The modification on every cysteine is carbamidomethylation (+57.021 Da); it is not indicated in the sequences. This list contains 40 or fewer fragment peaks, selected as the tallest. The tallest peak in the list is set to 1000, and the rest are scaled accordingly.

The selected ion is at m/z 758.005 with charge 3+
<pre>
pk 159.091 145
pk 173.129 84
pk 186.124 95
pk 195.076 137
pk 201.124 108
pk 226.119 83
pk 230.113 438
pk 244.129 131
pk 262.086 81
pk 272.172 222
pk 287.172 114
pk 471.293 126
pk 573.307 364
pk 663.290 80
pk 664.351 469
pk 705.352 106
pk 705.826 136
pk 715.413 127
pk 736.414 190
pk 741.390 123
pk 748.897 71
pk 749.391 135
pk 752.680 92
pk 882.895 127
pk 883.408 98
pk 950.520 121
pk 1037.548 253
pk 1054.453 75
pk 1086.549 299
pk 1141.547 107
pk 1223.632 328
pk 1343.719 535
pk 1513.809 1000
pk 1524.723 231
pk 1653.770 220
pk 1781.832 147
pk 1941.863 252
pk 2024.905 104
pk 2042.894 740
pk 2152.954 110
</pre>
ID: TQTCQEDGEWSGTKPFCLK 0.99
Formula: C96H146N26O34S2
Monoisotopic mass: 2270.9936 Da
Explained intensity: 48%
Bond coverage: 10 of 18
Source protein: Sushi domain-containing protein (NEMVEDRAFT_v1g95035, A7RVR0)
Order taken from the database: T1-Q2, G8-E9, G12-K14, P15-K19
Peak labels:
imm W: 159.091
b2: 230.113
TC internal: 262.086
GTK internal: 287.172
y5: 664.351
y12²⁺: 705.352
y15-NH3²⁺: 882.895
y8: 950.520
y9: 1037.548
b18-H2O²⁺: 1054.453
y10: 1223.632
y13: 1524.723
y14: 1653.770
y15: 1781.832
y16: 1941.863
y17-H2O: 2024.905
y17: 2042.894
y18-H2O: 2152.954

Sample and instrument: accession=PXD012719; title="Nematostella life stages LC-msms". Source organism: Nematostella vectensis. For digestion, trypsin was used. MS used: Q Exactive. Processing: isotope clusters collapsed and converted to charge 1; other peaks left as measured.